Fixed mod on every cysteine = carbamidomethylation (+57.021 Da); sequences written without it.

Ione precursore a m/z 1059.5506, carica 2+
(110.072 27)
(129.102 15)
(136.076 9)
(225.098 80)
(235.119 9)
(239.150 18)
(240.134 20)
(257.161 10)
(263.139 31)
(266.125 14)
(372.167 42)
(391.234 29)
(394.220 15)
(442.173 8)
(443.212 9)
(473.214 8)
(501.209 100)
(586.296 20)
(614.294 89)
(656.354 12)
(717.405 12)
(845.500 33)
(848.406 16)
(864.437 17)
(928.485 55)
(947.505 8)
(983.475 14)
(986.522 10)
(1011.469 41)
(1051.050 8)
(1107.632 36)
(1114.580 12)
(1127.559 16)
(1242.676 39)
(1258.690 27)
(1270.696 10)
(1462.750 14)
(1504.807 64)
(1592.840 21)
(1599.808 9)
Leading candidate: SHFELPHYPGLLAHQKPF, 0.99
Modified residues: none
Bond coverage: 10 of 17
Source protein: Mucin-7 (MUC7, Q8TAX7)
What each peak is:
Imm-H 110.072
Imm-Y 136.076
b2 225.098
PH internal 235.119
QK internal 257.161
y2 263.139
HQ internal 266.125
b3 372.167
y3 391.234
HQK internal 394.220
a4 473.214
b4 501.209
a5 586.296
b5 614.294
y5 656.354
b7 848.406
b15^2 864.437
b16^2 928.485
y16^2 947.505
a8 983.475
b8 1011.469
y10 1107.632
y11 1270.696
b13 1462.750
y13 1504.807
b14 1599.808

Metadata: The sample material stems from Homo sapiens. Fragmented using HCD.